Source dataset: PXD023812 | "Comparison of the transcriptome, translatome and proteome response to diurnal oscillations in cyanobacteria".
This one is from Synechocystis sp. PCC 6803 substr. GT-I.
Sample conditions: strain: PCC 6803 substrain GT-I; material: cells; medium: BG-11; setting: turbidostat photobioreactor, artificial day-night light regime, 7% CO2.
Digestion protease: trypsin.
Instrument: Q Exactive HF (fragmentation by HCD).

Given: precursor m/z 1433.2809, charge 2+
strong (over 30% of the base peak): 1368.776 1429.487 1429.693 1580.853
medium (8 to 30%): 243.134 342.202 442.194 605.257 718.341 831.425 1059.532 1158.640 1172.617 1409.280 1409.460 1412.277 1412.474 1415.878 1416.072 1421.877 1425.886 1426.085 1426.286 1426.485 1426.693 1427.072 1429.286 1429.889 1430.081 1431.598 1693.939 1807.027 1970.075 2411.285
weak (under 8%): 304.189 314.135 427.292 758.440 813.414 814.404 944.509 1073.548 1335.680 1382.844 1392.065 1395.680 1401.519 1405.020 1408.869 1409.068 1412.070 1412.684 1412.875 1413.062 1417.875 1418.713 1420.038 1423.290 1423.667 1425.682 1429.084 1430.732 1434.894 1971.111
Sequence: LEVIPDTQYLLPDPIGTLEAAEQLVK
Probability: 0.90
Mods: none | Formula: C131H213N29O42 | Cleavages seen: 10 of 25 | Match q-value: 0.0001 | Neutral mass: 2864.547 Da | Order not fixed by the main ion series: L1-E2, P5-Q8, P12-D13, P14-I15, G16-E19, A20-K26
Peaks accounted for: y7 (758.440), y11 (1158.640), y13 (1368.776), y15 (1580.853), y16 (1693.939), y17 (1807.027), y18 (1970.075), y22 (2411.285), b2 (243.134), b3 (342.202), b9 (1059.532), b10 (1172.617), internal-PDT (314.135), internal-PDTQ (442.194), internal-PDTQY (605.257), internal-PDTQYL (718.341)